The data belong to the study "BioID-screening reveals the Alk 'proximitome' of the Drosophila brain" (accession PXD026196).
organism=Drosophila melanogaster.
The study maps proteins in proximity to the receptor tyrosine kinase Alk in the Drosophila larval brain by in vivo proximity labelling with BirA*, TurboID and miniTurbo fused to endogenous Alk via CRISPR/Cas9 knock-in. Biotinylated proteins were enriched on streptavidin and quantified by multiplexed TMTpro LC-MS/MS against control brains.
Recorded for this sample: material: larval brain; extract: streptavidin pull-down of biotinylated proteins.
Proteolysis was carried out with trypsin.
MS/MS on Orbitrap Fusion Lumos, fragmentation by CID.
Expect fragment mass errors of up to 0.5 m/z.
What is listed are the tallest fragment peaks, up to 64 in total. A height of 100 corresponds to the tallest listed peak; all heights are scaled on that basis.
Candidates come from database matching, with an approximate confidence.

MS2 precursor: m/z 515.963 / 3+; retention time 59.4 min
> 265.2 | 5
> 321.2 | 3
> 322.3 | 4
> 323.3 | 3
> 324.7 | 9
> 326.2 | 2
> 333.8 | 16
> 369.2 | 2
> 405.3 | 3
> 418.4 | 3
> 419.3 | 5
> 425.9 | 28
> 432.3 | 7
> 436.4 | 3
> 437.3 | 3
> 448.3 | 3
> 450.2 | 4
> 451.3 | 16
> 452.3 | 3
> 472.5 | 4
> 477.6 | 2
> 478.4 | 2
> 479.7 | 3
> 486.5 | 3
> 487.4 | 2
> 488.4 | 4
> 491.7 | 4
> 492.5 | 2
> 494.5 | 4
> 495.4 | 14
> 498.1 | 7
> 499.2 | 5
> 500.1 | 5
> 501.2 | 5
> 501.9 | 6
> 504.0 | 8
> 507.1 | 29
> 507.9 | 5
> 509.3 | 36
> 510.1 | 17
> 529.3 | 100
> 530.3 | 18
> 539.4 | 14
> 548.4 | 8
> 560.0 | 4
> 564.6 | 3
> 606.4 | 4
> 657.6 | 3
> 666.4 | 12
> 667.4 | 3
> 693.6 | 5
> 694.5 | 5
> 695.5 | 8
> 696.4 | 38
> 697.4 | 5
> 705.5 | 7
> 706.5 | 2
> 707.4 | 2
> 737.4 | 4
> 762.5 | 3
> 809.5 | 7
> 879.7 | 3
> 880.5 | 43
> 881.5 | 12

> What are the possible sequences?
  (+304.21)-LYDLAHPGLSR | 98%

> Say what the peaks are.
y5²⁺	265.2
y6-H2O²⁺	324.7
y6²⁺	333.8
y7²⁺	369.2
b1	418.4
y8²⁺	425.9
y4	432.3
b6²⁺	509.3
y5	529.3
y5 iso1	530.3
y6	666.4
y6 iso1	667.4
b3	696.4
b3 iso1	697.4
y7	737.4
b4	809.5
b5	880.5
b5 iso1	881.5

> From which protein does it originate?
Neural-cadherin (CadN, O15943), residues 2569 to 2579.

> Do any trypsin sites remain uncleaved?
Missed cleavages: none.

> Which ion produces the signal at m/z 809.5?
That peak, m/z 809.5, is b4: the first 4 residues (LYDL), charge 1+.